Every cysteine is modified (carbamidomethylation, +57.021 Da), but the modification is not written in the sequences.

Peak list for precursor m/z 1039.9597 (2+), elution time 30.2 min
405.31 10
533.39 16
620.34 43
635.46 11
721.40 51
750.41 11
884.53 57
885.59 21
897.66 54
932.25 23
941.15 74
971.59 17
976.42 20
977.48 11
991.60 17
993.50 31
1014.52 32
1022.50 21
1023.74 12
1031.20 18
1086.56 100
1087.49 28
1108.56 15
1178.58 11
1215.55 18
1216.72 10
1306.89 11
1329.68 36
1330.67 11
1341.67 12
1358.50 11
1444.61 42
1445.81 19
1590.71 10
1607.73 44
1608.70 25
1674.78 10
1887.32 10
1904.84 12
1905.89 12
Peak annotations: 1086.56 y9, 941.15 y15++, 884.53 y7, 897.66 y14++, 721.40 y6, 1607.73 y13, 620.34 y5, 1444.61 y12, 1329.68 y11, 993.50 b8, 1087.49 y9 M+1, 1608.70 y13 M+1, 885.59 y7 M+1, 976.42 b8-NH3, 1445.81 y12 M+1, 1215.55 y10, 1031.20 prec-H2O++, 971.59 y8, 533.39 y4, 1108.56 b9, 1904.84 b16, 1341.67 b11-NH3, 1905.89 b16 M+1, 635.46 b5, 977.48 b8-NH3 M+1, 1178.58 b10-NH3, 750.41 b6, 1330.67 y11 M+1, 1358.50 b11, 1216.72 y10 M+1, 1674.78 b14, 1590.71 y13-NH3, 405.31 y3
Best hit: VVSWYDNEN[Deamidated]SYTSQMVR (99%)
Theoretical neutral mass: 2077.9051 Da; Precursor error: -0.1 ppm; Intensity explained: 87%; Bond coverage: 14 of 16; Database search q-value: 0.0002; Protein: Glyceraldehyde-3-phosphate dehydrogenase (gap, A0AAC9QQJ1); Location: 312-328; Neutral mass: 2077.905 Da; Order taken from the database: M15-V16

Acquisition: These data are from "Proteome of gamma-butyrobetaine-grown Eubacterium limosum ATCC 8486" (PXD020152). Species sampled: Eubacterium limosum. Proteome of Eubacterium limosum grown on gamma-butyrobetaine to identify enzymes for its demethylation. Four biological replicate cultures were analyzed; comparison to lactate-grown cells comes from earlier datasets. Recorded for this sample: strain: ATCC 8486; genome: CP019962.1; material: cells; treatment: gamma-butyrobetaine as growth substrate; dose: 50 mM; medium: defined anaerobic low salt medium. Digestion: trypsin. For these measurements the instrument was Orbitrap Fusion. The fragment scans are low resolution (about ±0.5 m/z).